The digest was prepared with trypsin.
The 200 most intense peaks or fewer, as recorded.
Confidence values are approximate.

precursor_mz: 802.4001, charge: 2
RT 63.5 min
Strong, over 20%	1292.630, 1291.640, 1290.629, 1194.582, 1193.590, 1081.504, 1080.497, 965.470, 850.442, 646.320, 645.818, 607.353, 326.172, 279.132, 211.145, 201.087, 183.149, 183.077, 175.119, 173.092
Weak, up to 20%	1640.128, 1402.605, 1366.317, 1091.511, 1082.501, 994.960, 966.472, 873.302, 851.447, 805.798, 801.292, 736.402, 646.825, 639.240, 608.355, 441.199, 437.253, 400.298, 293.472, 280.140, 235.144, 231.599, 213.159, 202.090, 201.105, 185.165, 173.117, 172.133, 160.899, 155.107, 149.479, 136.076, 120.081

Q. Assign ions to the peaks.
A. y1 +R 175.119, y3 +YV 437.253, y5 +GI 607.353, y6 +E 736.402, y7 +N 850.442, y8 +D 965.470, y9 +D 1080.497, y10 +L 1193.590, y11 +P 1290.629, y11 2+ 645.818, b2 +EA 201.087, b2-H2O 183.077, a2 173.092, IP-CO internal 183.149, IP internal 211.145, PLD internal 326.172, PLDD internal 441.199, imm(Y) 136.076, b2 13C 202.090, y5 13C 608.355, y11 2+ 13C 646.320, y11 2+ 13C2 646.825, y7 13C 851.447, y8 13C 966.472, y9 13C 1081.504, y9 13C2 1082.501, y11 13C 1291.640

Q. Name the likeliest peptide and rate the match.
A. {"EAIPLDDNEGIYVR": "99%"}

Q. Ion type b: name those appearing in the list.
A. b2.